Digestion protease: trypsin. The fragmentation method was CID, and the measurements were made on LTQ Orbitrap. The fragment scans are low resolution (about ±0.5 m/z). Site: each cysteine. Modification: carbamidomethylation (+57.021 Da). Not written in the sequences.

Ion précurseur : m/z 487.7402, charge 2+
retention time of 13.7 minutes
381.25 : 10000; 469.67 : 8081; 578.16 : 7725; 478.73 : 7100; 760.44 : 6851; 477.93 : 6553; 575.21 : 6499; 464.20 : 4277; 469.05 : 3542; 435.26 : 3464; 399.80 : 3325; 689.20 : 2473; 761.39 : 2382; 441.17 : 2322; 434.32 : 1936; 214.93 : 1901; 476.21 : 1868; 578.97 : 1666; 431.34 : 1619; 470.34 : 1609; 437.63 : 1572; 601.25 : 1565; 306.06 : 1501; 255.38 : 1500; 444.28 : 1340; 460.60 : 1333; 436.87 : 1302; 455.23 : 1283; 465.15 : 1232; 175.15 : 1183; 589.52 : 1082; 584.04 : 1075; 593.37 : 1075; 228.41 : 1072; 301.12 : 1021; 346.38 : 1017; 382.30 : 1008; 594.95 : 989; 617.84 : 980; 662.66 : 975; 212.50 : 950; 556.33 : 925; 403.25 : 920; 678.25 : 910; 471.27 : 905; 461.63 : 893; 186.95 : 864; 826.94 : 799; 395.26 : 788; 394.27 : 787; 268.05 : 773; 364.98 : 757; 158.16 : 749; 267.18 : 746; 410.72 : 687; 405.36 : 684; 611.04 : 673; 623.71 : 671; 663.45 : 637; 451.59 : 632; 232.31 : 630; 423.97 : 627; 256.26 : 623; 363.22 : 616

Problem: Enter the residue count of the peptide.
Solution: The peptide is 9 residues long.

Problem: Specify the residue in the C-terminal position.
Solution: R, that is, arginine.

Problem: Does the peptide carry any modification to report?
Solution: Negative.

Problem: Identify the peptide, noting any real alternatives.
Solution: LTANPDMGR
Reliability: 99%

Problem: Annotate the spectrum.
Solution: [(175.15, "y(1)"), (186.95, "a(2)"), (214.93, "b(2)"), (268.05, "b(3)-H2O"), (363.22, "y(3)"), (431.34, "y(8) 2+"), (477.93, "y(4)"), (478.73, "parent-H2O 2+"), (575.21, "y(5)"), (689.20, "y(6)"), (760.44, "y(7)"), (761.39, "y(7) 13C")]

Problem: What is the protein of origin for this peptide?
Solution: Uncharacterized protein (Amuc_1717, B2UMH9), residues 265 to 273.

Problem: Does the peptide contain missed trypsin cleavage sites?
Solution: No site was missed.

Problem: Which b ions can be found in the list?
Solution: b2.

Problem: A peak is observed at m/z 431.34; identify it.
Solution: Identity of m/z 431.34: y(8) 2+ - the last 8 residues (TANPDMGR), charge 2+.